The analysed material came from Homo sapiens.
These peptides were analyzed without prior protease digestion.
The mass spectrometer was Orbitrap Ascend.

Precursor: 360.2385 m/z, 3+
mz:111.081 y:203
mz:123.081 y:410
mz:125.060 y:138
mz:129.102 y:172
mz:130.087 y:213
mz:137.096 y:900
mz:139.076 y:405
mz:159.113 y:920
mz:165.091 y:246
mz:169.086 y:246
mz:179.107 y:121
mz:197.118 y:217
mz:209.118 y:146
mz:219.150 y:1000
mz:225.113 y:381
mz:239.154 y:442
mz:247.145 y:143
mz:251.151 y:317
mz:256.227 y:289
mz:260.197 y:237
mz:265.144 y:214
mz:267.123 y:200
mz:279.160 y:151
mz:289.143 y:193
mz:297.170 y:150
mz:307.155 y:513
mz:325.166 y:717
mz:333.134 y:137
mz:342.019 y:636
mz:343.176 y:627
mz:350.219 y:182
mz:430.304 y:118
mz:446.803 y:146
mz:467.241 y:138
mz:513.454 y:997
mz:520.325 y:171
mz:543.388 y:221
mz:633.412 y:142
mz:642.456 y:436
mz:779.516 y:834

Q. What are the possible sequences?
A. SVLHVLGILK
Estimated confidence: confident, 99%

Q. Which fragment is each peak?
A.
- y2+, 260.197
- y4+, 430.304
- y5+, 543.388
- y6+, 642.456
- y7+, 779.516
- y8++, 446.803
- y1-H2O+, 129.102
- y1-NH3+, 130.087
- a2+, 159.113
- int(VLH), 350.219